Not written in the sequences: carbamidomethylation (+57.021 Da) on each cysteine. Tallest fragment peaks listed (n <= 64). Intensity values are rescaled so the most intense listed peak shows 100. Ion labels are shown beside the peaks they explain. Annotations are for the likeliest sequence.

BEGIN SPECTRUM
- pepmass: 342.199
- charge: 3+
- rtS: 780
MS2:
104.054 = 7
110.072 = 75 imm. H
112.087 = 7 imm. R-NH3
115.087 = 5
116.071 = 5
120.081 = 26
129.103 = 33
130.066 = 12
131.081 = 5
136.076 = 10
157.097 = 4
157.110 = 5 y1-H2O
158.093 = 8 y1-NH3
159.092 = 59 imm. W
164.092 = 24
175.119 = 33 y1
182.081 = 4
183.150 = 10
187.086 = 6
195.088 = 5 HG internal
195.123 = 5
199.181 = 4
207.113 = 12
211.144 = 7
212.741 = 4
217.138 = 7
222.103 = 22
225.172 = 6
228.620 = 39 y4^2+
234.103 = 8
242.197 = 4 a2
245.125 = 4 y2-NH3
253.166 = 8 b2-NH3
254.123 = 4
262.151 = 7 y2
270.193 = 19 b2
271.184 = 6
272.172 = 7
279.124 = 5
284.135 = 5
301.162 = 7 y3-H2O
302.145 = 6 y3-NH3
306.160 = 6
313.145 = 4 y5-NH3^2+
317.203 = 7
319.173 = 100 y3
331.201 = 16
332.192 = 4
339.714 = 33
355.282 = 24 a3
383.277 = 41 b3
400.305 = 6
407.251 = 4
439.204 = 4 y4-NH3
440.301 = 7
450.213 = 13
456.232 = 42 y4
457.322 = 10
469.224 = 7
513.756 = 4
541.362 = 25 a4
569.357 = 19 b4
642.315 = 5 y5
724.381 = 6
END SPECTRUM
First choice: RLLWHGSR (confidence 0.99)
Formula: C46H73N17O10
Intensity explained: 59%
Backbone bonds with an ion: 6 of 7
From protein: Poly [ADP-ribose] polymerase 1 (PARP1, P09874)
Order not shown by the fragments: R1-L2

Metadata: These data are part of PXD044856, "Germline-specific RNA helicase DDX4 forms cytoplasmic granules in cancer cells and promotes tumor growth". The sample was prepared from Homo sapiens. Recorded for this sample: treatment: anti-DDX4 immunoprecipitation; extract: immunoprecipitate. For digestion, trypsin was used. Fragmentation was carried out by HCD, with LTQ Orbitrap Elite as the instrument.